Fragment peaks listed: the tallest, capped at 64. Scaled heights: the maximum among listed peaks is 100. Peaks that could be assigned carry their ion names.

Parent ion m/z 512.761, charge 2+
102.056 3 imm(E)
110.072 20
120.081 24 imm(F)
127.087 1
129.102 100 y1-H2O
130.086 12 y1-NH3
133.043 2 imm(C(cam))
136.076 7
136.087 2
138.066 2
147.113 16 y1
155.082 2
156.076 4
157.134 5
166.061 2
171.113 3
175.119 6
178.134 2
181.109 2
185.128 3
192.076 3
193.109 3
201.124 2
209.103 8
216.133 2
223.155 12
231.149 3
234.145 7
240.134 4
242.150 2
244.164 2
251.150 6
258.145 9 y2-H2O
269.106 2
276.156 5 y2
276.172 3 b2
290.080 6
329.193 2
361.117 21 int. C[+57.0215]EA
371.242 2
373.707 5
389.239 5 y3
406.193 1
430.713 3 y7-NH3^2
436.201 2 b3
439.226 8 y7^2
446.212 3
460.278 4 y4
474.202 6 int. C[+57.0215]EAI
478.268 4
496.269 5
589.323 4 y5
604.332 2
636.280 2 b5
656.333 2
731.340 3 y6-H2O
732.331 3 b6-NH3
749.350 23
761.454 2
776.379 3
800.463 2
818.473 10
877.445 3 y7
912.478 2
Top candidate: FKC[+57.0215]EAIEK (0.99)
PTMs: carbamidomethylation on C3
Theoretical neutral mass: 1023.5059 Da
Order taken from the database: none

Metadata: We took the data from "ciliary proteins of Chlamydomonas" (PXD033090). The sample analysed here came from Chlamydomonas reinhardtii. The sample: strain: 21gr (CC-1690, mt+); genotype: wild type; material: cilia. The peptides result from digestion with trypsin. Spectra were recorded on Q Exactive HF using HCD fragmentation.